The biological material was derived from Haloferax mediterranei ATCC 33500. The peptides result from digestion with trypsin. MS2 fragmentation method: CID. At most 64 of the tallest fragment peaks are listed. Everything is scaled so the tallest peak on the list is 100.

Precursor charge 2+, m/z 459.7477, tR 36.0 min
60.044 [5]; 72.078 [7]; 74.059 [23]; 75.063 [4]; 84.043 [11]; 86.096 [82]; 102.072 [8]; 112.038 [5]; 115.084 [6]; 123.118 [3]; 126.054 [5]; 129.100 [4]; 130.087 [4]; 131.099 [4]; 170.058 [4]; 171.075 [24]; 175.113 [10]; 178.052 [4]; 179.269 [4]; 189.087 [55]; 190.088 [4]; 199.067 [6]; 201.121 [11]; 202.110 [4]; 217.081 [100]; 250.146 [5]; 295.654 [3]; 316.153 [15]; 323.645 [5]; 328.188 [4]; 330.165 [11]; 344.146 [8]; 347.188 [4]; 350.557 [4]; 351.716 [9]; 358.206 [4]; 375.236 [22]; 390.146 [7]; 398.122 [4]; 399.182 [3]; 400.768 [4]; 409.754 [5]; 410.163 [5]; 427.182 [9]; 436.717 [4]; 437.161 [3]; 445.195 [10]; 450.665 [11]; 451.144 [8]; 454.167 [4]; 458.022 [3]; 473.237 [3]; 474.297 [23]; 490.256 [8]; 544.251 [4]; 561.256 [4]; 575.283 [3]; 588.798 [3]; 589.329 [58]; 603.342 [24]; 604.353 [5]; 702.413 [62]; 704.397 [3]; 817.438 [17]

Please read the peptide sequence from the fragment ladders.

Neutral precursor mass: 917.481 Da, from m/z 459.7477 at charge 2+.

y series, C-terminal end first, starting from the mass of water plus a proton (19.018):
y? 375.236: +356.218 = residues left unassigned
y? 474.297: +99.061 = V
y? 589.329: +115.032 = D
y? 702.413: +113.084 = L/I
y? 817.438: +115.025 = D
The whole peptide (MH+) lies 101.05 above the last y ion, matching T

The b series goes from the N-terminus, and its starting value is a proton (1.007):
b2 217.081: +216.074 = a gap that could be D + T, or E + S
b3 330.165: +113.084 = L/I
b4 445.195: +115.030 = D
b5 544.251: +99.056 = V
Subtract the last b ion from the whole peptide (MH+, less water): 356.23 = residues left unassigned

Reading, N- to C-terminus: TDLDV[356.218 Da] (unresolved stretches are given as masses). L is written for L/I.

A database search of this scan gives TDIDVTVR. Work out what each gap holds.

Gap 356.218 -> TVR (356.217)
Total: 917.482 Da calculated, 917.481 Da from the precursor.

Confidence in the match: 0.99
Interpreted peaks: {"375.236": "y3", "474.297": "y4", "589.329": "y5", "702.413": "y6", "351.716": "y6++", "817.438": "y7", "217.081": "b2", "330.165": "b3", "445.195": "b4", "544.251": "b5", "358.206": "y3-NH3", "427.182": "b4-H2O", "74.059": "a1", "189.087": "a2", "201.121": "internal VT", "328.188": "internal IDV", "344.146": "internal DID", "72.078": "immonium V", "86.096": "immonium L/I", "75.063": "a1 13C"}